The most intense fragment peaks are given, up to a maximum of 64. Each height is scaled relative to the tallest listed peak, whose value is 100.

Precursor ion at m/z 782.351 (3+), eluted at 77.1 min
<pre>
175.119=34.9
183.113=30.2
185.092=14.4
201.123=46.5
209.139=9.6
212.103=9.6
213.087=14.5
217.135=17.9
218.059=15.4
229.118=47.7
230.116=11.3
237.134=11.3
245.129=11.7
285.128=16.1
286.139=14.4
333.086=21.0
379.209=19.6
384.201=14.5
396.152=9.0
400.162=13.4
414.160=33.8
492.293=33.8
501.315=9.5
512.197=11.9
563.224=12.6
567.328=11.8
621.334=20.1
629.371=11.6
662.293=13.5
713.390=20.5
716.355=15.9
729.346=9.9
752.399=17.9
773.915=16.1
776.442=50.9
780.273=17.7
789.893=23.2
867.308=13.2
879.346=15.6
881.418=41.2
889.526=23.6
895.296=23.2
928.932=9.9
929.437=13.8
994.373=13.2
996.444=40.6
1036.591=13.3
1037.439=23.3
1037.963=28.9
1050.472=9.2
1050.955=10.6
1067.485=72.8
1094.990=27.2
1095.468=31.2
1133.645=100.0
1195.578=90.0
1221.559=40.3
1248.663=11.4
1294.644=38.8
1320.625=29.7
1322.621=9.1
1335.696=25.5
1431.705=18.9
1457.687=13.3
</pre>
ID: none found

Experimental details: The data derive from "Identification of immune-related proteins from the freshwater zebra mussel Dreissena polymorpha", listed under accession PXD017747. The sample comes from Dreissena polymorpha. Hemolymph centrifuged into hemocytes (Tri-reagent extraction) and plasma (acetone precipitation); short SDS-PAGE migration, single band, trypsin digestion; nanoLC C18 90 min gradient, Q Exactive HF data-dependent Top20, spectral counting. Enzymatic digestion was performed using trypsin. Spectrometer: Q Exactive HF.